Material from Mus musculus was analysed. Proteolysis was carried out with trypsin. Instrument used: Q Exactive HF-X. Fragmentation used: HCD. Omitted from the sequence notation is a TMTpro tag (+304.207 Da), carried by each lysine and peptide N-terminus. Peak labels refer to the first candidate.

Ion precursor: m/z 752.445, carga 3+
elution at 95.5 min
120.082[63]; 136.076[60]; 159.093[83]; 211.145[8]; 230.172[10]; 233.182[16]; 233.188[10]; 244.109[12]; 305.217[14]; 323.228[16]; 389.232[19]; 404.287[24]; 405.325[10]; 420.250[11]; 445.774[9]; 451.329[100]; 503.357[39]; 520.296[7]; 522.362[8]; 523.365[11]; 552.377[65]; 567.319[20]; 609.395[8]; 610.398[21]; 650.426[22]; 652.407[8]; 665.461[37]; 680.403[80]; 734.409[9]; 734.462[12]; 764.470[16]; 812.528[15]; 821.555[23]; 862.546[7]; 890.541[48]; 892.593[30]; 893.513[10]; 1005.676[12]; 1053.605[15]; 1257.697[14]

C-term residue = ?
Lysine, symbol K.

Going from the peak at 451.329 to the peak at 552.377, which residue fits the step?
Subtraction gives 101.048, which matches the residue mass of threonine (T) (101.048).

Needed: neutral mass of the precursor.
2254.313 Da. Working: subtract the proton mass 1.00728 from the m/z, then multiply by 3.

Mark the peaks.
451.329 = y1 +K, 552.377 = y2 +T, 665.461 = y3 +L, 812.528 = y4 +F, 420.250 = b1 +D, 567.319 = b2 +F, 680.403 = b3 +L, 890.541 = b5 +PL, 1053.605 = b6 +Y, 1257.697 = b8 +FG, 652.407 = a3, 862.546 = a5, 211.145 = internal LP, 244.109 = internal GW, 120.082 = F immonium, 136.076 = Y immonium, 159.093 = W immonium, 305.217 = whole tag

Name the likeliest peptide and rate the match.
  DFLPLYFGWFLTK (0.99)

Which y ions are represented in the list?
y1, y2, y3 and y4.

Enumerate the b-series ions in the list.
b1, b2, b3, b5, b6 and b8.